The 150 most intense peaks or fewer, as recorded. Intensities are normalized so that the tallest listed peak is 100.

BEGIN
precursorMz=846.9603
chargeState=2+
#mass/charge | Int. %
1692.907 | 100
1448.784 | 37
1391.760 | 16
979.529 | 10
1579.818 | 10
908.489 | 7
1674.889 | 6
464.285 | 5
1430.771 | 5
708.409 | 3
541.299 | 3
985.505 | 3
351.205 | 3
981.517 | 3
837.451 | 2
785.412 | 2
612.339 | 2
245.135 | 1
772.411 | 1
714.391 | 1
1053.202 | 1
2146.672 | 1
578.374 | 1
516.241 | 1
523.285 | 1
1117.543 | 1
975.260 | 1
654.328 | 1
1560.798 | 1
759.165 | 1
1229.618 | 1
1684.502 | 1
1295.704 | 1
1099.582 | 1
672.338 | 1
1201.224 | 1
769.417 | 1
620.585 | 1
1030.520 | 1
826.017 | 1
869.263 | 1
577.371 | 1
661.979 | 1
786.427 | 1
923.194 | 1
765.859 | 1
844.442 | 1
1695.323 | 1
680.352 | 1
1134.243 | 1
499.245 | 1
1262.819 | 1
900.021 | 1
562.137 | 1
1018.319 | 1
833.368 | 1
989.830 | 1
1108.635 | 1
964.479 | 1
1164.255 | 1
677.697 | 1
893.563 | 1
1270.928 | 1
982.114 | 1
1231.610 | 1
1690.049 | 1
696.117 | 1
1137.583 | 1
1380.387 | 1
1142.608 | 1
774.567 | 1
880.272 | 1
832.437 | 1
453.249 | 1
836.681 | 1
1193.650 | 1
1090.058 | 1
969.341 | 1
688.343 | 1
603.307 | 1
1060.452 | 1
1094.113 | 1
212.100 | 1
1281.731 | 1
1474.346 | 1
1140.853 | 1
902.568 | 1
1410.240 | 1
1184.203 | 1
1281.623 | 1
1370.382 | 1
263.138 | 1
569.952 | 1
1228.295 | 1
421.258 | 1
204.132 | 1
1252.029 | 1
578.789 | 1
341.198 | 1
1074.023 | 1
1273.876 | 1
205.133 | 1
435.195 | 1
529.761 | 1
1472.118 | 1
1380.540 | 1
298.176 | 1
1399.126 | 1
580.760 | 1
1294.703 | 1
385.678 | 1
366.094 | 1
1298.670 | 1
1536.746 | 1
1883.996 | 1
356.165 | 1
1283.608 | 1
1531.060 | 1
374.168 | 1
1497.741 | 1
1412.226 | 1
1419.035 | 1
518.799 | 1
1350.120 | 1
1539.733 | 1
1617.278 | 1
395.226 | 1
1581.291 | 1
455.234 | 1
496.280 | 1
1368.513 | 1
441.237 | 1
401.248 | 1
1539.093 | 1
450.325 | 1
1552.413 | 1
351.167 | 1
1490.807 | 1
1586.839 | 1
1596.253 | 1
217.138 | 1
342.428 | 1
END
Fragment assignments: 204.132 = y2 +GK | 351.205 = y3 +F | 464.285 = y4 +L | 577.371 = y5 +L | 708.409 = y6 +M | 837.451 = y7 +E | 908.489 = y8 +A | 979.529 = y9 +A | 1193.650 = y10 +K[+86.0368] | 1294.703 = y11 +T | 1391.760 = y12 +P | 1448.784 = y13 +G | 1579.818 = y14 +M | 245.135 = b2 +IM | 714.391 = b6 | 785.412 = b7 +A | 985.505 = b9 +AE | 1229.618 = b11 +ML | 1430.771 = y13-18 | 217.138 = a2 | 1692.907 = prec
Leading candidate: IMGPTK[+86.0368]AAEMLLFGK
Probability correct: 90%
Modifications: hydroxyisobutyrylation on K6 | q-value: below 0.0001 | Protein match: Enoyl-CoA delta isomerase 3, peroxisomal (Eci3, Q78JN3) | Location: 211-225 | Taxon: Mus musculus

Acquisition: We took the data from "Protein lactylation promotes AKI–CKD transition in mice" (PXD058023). The sample material stems from Mus musculus. Sample conditions: material: kidney. The peptides come from proteins digested with trypsin. The data come from timsTOF Pro. Fragment m/z values are singly charged equivalents where a charge could be assigned, and as recorded otherwise.